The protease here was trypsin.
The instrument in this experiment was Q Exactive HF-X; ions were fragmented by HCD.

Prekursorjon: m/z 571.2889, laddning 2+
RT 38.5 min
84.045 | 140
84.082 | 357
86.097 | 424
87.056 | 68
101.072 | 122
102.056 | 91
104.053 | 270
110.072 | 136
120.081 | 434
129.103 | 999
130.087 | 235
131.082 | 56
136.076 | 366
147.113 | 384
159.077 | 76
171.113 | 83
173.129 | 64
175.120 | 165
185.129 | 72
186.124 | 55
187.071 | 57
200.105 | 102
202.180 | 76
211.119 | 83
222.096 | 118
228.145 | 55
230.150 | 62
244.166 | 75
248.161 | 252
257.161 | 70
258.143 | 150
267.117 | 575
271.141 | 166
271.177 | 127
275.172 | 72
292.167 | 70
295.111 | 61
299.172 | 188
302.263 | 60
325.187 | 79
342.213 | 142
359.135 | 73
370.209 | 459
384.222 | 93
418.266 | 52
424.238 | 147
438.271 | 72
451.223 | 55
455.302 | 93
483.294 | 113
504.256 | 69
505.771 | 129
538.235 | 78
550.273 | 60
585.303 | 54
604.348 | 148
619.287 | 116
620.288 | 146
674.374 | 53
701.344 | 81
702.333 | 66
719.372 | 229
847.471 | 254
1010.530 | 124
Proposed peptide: MYKDWGITK (confidence 99%)
PTMs: none; Explained intensity: 52%; Cleavages seen: 7 of 8; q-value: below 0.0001; Precursor neutral mass: 1140.563 Da; Order not shown by the fragments: G6-I7
Interpreted peaks:
84.045 | 140 [n/a]
84.082 | 357 [immonium K-NH3]
86.097 | 424 [immonium L/I]
87.056 | 68 [n/a]
101.072 | 122 [n/a]
102.056 | 91 [n/a]
104.053 | 270 [immonium M]
110.072 | 136 [n/a]
120.081 | 434 [n/a]
129.103 | 999 [y1-H2O]
130.087 | 235 [y1-NH3]
131.082 | 56 [n/a]
136.076 | 366 [immonium Y]
147.113 | 384 [y1]
159.077 | 76 [n/a]
171.113 | 83 [n/a]
173.129 | 64 [n/a]
175.120 | 165 [n/a]
185.129 | 72 [n/a]
186.124 | 55 [n/a]
187.071 | 57 [n/a]
200.105 | 102 [n/a]
202.180 | 76 [n/a]
211.119 | 83 [n/a]
222.096 | 118 [n/a]
228.145 | 55 [n/a]
230.150 | 62 [y2-H2O]
244.166 | 75 [n/a]
248.161 | 252 [y2]
257.161 | 70 [n/a]
258.143 | 150 [n/a]
267.117 | 575 [a2]
271.141 | 166 [n/a]
271.177 | 127 [n/a]
275.172 | 72 [n/a]
292.167 | 70 [n/a]
295.111 | 61 [b2]
299.172 | 188 [n/a]
302.263 | 60 [n/a]
325.187 | 79 [n/a]
342.213 | 142 [n/a]
359.135 | 73 [int. DWG]
370.209 | 459 [n/a]
384.222 | 93 [n/a]
418.266 | 52 [y4]
424.238 | 147 [y7^2]
438.271 | 72 [n/a]
451.223 | 55 [n/a]
455.302 | 93 [n/a]
483.294 | 113 [n/a]
504.256 | 69 [n/a]
505.771 | 129 [y8^2]
538.235 | 78 [b4]
550.273 | 60 [n/a]
585.303 | 54 [n/a]
604.348 | 148 [y5]
619.287 | 116 [n/a]
620.288 | 146 [n/a]
674.374 | 53 [n/a]
701.344 | 81 [n/a]
702.333 | 66 [n/a]
719.372 | 229 [y6]
847.471 | 254 [y7]
1010.530 | 124 [y8]